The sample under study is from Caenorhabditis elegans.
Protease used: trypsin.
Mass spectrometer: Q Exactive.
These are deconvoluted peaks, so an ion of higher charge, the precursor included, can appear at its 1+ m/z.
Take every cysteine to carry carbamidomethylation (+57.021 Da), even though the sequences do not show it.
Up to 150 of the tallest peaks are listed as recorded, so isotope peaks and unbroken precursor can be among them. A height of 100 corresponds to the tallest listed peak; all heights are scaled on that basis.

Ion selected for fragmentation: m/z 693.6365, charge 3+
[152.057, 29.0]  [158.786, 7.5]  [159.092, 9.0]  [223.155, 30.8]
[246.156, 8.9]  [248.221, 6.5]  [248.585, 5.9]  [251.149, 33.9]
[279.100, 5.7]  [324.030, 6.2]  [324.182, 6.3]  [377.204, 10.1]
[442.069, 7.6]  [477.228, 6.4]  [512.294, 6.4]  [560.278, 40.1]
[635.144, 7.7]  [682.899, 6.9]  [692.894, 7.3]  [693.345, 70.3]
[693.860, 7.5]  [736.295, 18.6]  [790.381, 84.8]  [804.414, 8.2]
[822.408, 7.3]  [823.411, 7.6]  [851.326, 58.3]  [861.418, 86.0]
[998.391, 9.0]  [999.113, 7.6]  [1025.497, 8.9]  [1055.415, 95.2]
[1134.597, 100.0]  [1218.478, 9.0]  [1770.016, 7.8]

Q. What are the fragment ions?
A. 377.204 y3+ +TEK; 736.295 y6+ +DDE; 851.326 y7+ +D; 998.391 y8+ +F; 1055.415 y9+ +G; 1218.478 y10+ +Y; 512.294 b4+; 790.381 b6+ +YD; 861.418 b7+ +A

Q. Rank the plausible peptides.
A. VRQQYDAYGFDDDETEK (prob. 0.99)

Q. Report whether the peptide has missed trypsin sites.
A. No cut occurred after R2, so the count is 1.

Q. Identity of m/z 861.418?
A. What appears at m/z 861.418 is b7+, namely the first 7 residues (VRQQYDA), charge 1+.